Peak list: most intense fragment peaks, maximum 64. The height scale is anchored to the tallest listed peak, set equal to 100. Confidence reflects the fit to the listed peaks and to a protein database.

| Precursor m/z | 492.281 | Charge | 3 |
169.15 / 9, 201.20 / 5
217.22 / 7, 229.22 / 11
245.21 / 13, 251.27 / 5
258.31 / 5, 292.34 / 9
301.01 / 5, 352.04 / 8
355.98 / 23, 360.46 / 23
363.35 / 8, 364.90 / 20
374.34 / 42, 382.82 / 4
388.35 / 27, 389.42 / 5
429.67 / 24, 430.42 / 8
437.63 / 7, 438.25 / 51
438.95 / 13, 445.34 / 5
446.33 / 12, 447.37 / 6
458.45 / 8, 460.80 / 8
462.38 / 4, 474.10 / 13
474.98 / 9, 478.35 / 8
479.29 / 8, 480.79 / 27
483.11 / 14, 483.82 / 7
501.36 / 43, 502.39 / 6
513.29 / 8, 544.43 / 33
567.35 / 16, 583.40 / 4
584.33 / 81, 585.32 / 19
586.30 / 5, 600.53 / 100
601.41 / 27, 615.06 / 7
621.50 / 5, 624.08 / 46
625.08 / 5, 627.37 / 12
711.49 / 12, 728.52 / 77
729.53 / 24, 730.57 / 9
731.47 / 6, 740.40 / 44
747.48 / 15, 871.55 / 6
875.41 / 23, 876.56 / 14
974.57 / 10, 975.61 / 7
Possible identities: {"VELGNAYQVILQK": "99%"}
Modified residues: none; Elemental formula: C67H111N17O20; Monoisotopic mass: 1473.8191 Da; Explained intensity: 66%; Cleavages seen: 8 of 12; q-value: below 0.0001; Precursor neutral mass: 1473.821 Da; Order not fixed by the main ion series: V1-E2, G4-N5, L11-K13
Fragment matches:
- 201.20: a2
- 229.22: b2
- 251.27: y4^2
- 364.90: y6^2
- 374.34: b7^2
- 388.35: y3
- 389.42: y3+i
- 438.25: b8^2
- 446.33: y7^2
- 501.36: y4
- 502.39: y4+i
- 513.29: b5
- 544.43: b10^2
- 567.35: y10^2
- 583.40: y5-17
- 584.33: b6
- 585.32: b6+i
- 600.53: y5
- 601.41: y5+i
- 624.08: y11^2
- 711.49: y6-17
- 728.52: y6
- 729.53: y6+i
- 747.48: b7
- 875.41: b8
- 876.56: b8+i
- 974.57: b9
- 975.61: b9+i

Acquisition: Species listed for the study: Bathymodiolus thermophilus and Bathymodiolus azoricus. Conditions of this sample: material: gill tissue. The protein sample was treated with trypsin for digestion. The fragment scans are low resolution (about ±0.5 m/z).